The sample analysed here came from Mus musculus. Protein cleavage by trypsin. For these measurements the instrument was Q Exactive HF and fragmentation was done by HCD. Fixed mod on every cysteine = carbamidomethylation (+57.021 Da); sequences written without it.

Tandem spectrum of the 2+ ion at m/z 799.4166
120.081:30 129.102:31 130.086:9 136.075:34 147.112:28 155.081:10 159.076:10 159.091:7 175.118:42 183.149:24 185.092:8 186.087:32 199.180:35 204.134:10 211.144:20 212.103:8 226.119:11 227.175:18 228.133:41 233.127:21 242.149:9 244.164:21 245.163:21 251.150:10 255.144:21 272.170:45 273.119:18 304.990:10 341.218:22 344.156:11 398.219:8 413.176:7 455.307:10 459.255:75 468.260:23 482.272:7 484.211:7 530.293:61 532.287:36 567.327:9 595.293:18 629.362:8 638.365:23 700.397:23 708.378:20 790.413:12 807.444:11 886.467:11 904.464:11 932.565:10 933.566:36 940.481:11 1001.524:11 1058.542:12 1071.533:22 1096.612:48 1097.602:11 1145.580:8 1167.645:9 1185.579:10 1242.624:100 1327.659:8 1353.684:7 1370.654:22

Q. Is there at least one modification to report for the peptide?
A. No modifications to list.

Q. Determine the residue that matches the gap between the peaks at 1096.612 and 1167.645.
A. The gap is 71.033, which matches alanine (A), residue mass 71.037.

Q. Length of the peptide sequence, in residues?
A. Residue count: 17.

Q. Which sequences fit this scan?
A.
1) SASGQAPLWAVAPSAGK 99%

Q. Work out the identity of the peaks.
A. {"y1-H2O": 129.10, "y1-NH3": 130.09, "y1": 147.11, "b2": 159.08, "imm(W)": 159.09, "y2": 204.13, "internal AVA": 242.15, "internal SGQ": 273.12, "internal ASGQ": 344.16, "b5-H2O": 413.18, "y5": 459.26, "internal APLW": 468.26, "b6-H2O": 484.21, "y6": 530.29, "internal PLWAV": 567.33, "y7": 629.36, "internal PLWAVA": 638.37, "y8": 700.40, "precursor-H2O(2+)": 790.41, "y11": 1096.61, "y12": 1167.65}

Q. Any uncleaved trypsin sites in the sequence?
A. No.

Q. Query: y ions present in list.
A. y1, y2, y5, y6, y7, y8, y11 and y12.

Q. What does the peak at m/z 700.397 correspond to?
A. The ion y8 gives the peak at m/z 700.397; it corresponds to the last 8 residues (AVAPSAGK), charge 1+.